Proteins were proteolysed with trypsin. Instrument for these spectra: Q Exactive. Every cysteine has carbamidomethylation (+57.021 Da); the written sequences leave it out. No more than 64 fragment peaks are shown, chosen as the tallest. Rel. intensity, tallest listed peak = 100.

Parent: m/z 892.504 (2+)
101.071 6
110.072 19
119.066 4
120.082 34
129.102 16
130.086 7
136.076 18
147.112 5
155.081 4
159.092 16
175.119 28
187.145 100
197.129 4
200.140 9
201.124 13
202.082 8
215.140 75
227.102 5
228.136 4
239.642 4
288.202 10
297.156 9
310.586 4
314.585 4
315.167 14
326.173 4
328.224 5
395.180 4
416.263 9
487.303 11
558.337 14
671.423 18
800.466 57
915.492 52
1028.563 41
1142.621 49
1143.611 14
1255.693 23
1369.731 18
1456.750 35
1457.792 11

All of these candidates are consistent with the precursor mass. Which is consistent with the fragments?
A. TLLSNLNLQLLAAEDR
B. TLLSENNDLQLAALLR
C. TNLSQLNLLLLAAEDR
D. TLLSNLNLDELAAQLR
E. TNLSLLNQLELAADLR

Selected: D, TLLSNLNLDELAAQLR. How many b and y ions does each candidate match? 9 for A, 6 for B, 1 for C, 14 for D and 5 for E.

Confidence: 99%
Matched peaks: imm(Q) = 101.071; y1+ = 175.119; a2+ = 187.145; b2-H2O+ = 197.129; internal NL-CO = 200.140; internal LS = 201.124; internal SN = 202.082; b2+ = 215.140; internal NL = 228.136; y2+ = 288.202; internal LSN-H2O = 297.156; internal LSN = 315.167; b3+ = 328.224; y3+ = 416.263; y4+ = 487.303; y5+ = 558.337; y6+ = 671.423; y7+ = 800.466; y8+ = 915.492; y9+ = 1028.563; y10+ = 1142.621; y11+ = 1255.693; y12+ = 1369.731